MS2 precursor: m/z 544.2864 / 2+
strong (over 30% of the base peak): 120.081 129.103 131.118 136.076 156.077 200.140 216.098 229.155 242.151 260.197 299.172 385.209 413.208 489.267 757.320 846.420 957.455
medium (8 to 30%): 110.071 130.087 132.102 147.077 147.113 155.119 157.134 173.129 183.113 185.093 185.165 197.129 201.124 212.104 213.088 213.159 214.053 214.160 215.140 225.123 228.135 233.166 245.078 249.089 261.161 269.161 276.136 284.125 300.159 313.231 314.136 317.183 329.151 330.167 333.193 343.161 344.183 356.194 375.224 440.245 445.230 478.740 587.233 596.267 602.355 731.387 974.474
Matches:
1. LQDEINDLK - confident, 99%
Modified residues: none
Share of listed intensity explained: 27%
Backbone bonds with an ion: 8 of 8
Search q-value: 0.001
Source protein: Uncharacterized protein si:ch211-14a17.10 isoform X1 (si:ch211-14a17.10, A0AC58HQF3)
Residues: 1071-1079
Residues the ladder does not order: none
Peak labels: 846.420 = y7, 957.455 = y8-17, 242.151 = b2, 129.103 = y1-18, 260.197 = y2, 489.267 = y4, 147.113 = y1, 731.387 = y6, 478.740 = y8-18(2+), 225.123 = b2-17, 602.355 = y5, 974.474 = y8, 375.224 = y3, 343.161 = int(IND), 130.087 = y1-17

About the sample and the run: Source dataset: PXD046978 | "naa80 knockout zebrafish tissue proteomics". Sample origin: Danio rerio. Conditions of this sample: material: gut; genotype: wild type. Protease: trypsin. Mass spectrometer Orbitrap Exploris 480, fragmentation HCD.